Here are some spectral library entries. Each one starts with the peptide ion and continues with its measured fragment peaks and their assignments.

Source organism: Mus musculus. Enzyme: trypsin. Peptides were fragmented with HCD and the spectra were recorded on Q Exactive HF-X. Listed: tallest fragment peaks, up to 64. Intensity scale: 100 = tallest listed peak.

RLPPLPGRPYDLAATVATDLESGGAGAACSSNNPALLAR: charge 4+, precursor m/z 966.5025
270.110 [3.33] (ATD-H2O internal)
270.193 [3.51] (b2)
273.119 [2.52] (SGGA internal)
282.183 [2.54] (PAL internal)
286.143 [4.65]
288.120 [2.65] (ATD internal)
312.130 [3.53]
334.177 [4.14]
339.203 [3.31]
359.240 [36.83] (y3)
383.167 [7.26]
401.179 [2.87]
441.172 [2.80]
454.206 [2.83]
459.189 [3.68]
472.215 [2.98]
472.325 [13.32] (y4)
534.307 [6.47]
567.327 [13.84]
597.010 [12.39] (b17^3)
625.019 [9.01]
631.852 [10.32] (b11^2)
640.413 [47.69] (y6)
663.031 [8.32]
723.914 [9.15] (b13^2)
724.414 [10.76] (b13^2 isotope)
754.462 [16.55] (y7)
759.435 [20.08] (b14^2)
809.957 [26.73] (b15^2)
859.492 [60.91] (b16^2)
868.499 [28.92] (y8)
895.010 [44.52] (b17^2)
945.537 [25.47] (b18^2)
955.533 [31.94] (y9)
1003.046 [100.00] (b19^2)
1042.562 [48.23] (y10)
1059.589 [38.98] (b20^2)
1124.114 [65.65] (b21^2)
1145.573 [87.47] (y11)
1206.656 [23.55]
1216.610 [85.65] (y12)
1225.147 [23.16]
1260.667 [35.24]
1288.662 [27.31]
1324.194 [12.75] (b27^2)
1344.667 [56.24] (y14)
1411.711 [5.02]
1415.714 [8.75] (y15)
1472.733 [7.55] (y16)
1529.751 [8.66] (y17)
1555.784 [5.15]
1599.775 [3.40]
1612.293 [9.09] (b33^2)
1616.783 [8.41] (y18)
1745.822 [3.26] (y19)
Assignment confidence: firm